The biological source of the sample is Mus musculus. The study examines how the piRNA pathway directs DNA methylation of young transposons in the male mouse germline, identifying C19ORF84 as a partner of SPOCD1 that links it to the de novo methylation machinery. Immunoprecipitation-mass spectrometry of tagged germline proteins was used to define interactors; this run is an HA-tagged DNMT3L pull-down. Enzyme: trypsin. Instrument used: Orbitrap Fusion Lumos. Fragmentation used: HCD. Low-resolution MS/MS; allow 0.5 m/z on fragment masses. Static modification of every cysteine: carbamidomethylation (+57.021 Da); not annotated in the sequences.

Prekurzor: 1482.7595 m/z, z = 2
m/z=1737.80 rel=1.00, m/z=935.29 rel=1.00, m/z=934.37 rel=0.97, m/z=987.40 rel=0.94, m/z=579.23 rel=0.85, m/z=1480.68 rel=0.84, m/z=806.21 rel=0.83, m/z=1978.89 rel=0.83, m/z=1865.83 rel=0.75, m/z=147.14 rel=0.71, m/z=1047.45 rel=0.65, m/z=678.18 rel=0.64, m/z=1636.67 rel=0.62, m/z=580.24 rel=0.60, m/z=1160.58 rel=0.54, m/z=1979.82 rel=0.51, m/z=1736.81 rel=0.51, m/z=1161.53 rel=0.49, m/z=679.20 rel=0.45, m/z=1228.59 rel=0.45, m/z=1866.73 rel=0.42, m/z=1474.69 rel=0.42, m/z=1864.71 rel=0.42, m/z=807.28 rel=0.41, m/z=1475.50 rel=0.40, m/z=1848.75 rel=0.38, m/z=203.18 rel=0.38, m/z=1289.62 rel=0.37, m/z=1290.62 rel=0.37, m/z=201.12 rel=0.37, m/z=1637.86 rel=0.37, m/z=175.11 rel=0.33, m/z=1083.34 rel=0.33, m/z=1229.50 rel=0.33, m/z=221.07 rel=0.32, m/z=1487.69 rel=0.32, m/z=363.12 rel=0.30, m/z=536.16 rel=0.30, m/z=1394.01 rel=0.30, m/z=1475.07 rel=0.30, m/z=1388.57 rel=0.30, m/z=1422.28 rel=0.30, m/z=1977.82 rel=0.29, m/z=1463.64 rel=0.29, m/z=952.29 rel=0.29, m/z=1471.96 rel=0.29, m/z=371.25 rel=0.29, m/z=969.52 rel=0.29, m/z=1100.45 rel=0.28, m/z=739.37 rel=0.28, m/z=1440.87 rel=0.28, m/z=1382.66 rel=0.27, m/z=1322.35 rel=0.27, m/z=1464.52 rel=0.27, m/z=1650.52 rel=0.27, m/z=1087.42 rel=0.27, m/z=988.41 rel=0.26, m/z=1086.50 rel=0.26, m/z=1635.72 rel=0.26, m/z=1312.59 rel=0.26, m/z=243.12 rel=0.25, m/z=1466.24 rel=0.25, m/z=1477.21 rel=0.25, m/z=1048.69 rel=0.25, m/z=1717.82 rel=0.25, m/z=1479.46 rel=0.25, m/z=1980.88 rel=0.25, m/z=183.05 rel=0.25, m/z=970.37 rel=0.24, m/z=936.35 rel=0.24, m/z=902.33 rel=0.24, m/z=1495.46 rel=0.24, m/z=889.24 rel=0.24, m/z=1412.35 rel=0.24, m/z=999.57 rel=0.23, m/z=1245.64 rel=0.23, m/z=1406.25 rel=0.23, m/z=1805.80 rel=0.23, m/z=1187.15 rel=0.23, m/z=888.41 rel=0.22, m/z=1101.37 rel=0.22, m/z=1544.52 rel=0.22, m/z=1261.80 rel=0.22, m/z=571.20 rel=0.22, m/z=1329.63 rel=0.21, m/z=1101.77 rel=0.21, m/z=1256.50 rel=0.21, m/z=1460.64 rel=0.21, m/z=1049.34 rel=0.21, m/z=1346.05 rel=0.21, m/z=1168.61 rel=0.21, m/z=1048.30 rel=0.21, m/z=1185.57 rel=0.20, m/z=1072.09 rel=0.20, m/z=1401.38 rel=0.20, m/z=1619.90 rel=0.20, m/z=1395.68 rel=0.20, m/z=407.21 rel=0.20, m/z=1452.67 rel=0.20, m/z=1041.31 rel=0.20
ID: unknown
Observed mass: 2963.504 Da